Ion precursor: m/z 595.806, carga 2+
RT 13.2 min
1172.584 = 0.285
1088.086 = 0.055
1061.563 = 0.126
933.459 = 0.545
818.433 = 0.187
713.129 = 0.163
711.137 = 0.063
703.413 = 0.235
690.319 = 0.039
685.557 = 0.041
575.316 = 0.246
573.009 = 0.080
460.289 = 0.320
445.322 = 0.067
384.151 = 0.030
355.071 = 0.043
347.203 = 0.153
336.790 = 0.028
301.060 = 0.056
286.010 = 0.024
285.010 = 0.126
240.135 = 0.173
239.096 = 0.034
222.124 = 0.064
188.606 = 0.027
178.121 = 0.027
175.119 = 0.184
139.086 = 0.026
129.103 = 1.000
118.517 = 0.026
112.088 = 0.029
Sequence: EKDDKDIATR
How sure: very high
Bonds covered: 8 of 9
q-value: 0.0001
Precursor neutral mass: 1189.597 Da
Residues whose order the peaks leave open: A8-T9
Marked peaks:
ion	m/z
y1	175.119
y3	347.203
y4	460.289
y5	575.316
y6	703.413
y7	818.433
y8	933.459
y9	1061.563
b2-H2O	240.135
immonium R-NH3	112.088

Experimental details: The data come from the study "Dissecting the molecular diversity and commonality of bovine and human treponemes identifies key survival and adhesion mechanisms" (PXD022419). The digest was prepared with trypsin. The instrument in this experiment was Q Exactive.